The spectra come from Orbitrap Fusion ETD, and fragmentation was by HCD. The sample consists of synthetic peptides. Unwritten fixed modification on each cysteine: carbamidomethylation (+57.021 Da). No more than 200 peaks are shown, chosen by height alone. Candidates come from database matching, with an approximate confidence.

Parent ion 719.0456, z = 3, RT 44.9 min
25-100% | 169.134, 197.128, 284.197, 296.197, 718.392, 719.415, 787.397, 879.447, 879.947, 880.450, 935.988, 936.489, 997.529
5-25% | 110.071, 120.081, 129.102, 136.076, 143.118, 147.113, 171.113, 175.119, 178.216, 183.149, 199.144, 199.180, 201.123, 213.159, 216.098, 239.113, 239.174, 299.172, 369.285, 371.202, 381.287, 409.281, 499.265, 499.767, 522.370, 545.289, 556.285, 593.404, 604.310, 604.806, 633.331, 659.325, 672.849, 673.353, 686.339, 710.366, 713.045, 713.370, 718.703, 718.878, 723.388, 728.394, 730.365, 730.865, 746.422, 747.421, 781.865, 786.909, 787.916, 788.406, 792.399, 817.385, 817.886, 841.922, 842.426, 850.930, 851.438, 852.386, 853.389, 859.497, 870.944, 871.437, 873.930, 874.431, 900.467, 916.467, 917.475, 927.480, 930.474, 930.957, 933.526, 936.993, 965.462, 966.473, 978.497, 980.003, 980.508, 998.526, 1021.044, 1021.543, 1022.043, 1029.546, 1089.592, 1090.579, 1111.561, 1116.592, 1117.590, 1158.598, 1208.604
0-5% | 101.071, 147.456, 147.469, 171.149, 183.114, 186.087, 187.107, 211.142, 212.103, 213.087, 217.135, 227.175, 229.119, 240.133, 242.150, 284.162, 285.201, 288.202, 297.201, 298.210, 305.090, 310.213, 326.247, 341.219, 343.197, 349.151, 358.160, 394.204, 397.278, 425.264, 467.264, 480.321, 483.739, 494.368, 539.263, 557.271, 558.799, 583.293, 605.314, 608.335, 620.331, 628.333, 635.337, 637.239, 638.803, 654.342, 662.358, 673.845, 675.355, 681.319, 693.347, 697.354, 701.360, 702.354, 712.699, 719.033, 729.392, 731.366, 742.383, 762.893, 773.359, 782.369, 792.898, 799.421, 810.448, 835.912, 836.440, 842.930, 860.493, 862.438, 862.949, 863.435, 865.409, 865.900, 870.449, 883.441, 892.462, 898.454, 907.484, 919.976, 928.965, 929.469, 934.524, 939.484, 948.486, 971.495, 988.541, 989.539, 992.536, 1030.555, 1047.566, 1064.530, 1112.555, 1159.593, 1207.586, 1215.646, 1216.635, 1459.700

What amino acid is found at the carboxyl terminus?
Arginine, written R.

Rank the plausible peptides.
PVVLLACGSFNPITNM(+15.99)HLR (confidence 0.99)

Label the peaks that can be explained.
787.397 y_6 | 997.529 y_8 | 197.128 b_2 | 296.197 b_3 | 169.134 a_2 | 120.081 imm. F | 409.281 b_4 | 499.265 y_8 2+ | 817.385 y_14 2+ | 933.526 y_8-CH4SO | 998.526 y_8 13C | 781.865 y_13 2+ | 175.119 y_1 | 980.003 y_17 2+ | 686.339 y_5 | 499.767 y_8 2+ 13C | 873.930 y_15 2+ | 1111.561 y_9 | 874.431 y_15 2+ 13C | 216.098 int TN | 930.474 y_16 2+ | 980.508 y_17 2+ 13C | 842.426 y_15-CH4SO 2+ 13C | 522.370 b_5 | 1029.546 y_18 2+ | 199.180 int LL-CO | 723.388 y_6-CH4SO | 593.404 b_6 | 183.149 int PI-CO | 900.467 y_7 | 788.406 y_6 13C | 817.886 y_14 2+ 13C | 713.370 precursor-NH3 3+ | 1158.598 b_11 | 199.144 int VV | 110.071 imm. H | 213.159 int VL | 713.045 precursor-H2O 3+ | 841.922 y_15-CH4SO 2+ | 381.287 a_4 | 556.285 y_9 2+ | 971.495 y_17-NH3 2+ | 227.175 int LL | 288.202 y_2 | 1047.566 y_9-CH4SO | 782.369 y_13 2+ 13C | 842.930 y_15-CH4SO 2+ 13C2 | 211.142 int PI | 883.441 y_7-NH3 | 171.149 int VV-CO | 425.264 y_3 | 865.409 y_15-NH3 2+ | 297.201 b_3 13C | 494.368 a_5 | 810.448 b_8 | 693.347 y_12-NH3 2+ | 934.524 y_8-CH4SO 13C | 1112.555 y_9 13C | 773.359 y_13-NH3 2+ | 865.900 y_15-NH3 2+ 13C | 326.247 int VLL | 298.210 int LLA | 397.278 int VLLA | 467.264 y_8-CH4SO 2+ | 212.103 int NP | 1159.593 b_11 13C | 349.151 int SFN | 394.204 y_6 2+ | 305.090 int CGS

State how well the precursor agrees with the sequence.
Error in ppm: +3.3 (calculated m/z 719.0432).

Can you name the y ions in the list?
y1, y2, y3, y5, y6, y7, y8, y9, y13, y14, y15, y16, y17 and y18.

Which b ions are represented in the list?
b2, b3, b4, b5, b6, b8 and b11.

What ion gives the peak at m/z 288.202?
m/z 288.202 is labelled y_2, which refers to the last 2 residues (LR), charge 1+.